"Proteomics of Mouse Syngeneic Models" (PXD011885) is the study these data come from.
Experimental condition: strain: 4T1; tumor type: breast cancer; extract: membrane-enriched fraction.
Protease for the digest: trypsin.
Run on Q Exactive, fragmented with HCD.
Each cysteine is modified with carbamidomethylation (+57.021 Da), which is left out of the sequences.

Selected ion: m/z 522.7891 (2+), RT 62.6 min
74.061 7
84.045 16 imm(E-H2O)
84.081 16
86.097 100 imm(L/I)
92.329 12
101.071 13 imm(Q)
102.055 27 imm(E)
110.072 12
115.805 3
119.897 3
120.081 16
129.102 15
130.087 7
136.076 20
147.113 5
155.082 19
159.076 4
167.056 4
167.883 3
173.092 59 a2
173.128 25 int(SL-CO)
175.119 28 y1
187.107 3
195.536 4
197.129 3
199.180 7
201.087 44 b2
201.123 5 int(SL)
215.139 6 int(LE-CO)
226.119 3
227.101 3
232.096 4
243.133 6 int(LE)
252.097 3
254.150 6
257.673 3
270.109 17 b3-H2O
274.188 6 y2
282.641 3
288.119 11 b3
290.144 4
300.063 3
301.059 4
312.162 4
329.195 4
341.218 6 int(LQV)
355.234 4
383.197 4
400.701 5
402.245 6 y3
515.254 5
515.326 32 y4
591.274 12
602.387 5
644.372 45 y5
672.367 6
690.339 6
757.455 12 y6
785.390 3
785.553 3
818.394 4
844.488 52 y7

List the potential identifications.
AESLELQVR, probability 99%

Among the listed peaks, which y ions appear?
y1, y2, y3, y4, y5, y6 and y7.

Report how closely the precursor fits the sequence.
The mass error is +2.4 ppm, as the calculated m/z is 522.7878.

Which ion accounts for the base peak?
For m/z 86.097, the assignment is imm(L/I): the immonium ion of leucine or isoleucine.